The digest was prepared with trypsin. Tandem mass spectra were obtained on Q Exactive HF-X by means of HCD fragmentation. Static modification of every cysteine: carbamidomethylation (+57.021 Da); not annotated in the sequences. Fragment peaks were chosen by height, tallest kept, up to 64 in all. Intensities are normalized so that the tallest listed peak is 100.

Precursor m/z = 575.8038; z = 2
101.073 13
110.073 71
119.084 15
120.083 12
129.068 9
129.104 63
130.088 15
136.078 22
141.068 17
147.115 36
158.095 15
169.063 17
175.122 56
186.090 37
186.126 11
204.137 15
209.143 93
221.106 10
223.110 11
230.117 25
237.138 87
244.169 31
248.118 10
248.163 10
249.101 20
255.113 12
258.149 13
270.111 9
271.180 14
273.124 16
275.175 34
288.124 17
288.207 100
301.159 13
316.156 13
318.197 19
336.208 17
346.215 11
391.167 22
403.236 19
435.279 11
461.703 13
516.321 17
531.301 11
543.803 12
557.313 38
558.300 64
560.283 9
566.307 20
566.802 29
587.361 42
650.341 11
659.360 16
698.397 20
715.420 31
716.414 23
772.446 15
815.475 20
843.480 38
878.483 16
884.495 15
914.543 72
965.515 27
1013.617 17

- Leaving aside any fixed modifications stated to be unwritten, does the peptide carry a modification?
  None to report.

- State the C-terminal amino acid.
  Lysine (K)

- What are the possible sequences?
  ANSYQALQAGK, 0.99

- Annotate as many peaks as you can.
  129.104 (y(1)-H2O); 587.361 (y(6)); 186.090 (b(2)); 147.115 (y(1)); 275.175 (y(3)); 715.420 (y(7)); 566.802 (p-H2O^2); 965.515 (y(9)); 136.078 (imm. Y); 698.397 (y(7)-NH3); 403.236 (y(4)); 516.321 (y(5)); 169.063 (b(2)-NH3); 878.483 (y(8)); 273.124 (b(3)); 204.137 (y(2)); 130.088 (y(1)-NH3); 158.095 (a(2)); 258.149 (y(3)-NH3); 101.073 (imm. Q); 255.113 (b(3)-H2O); 186.126 (y(2)-H2O)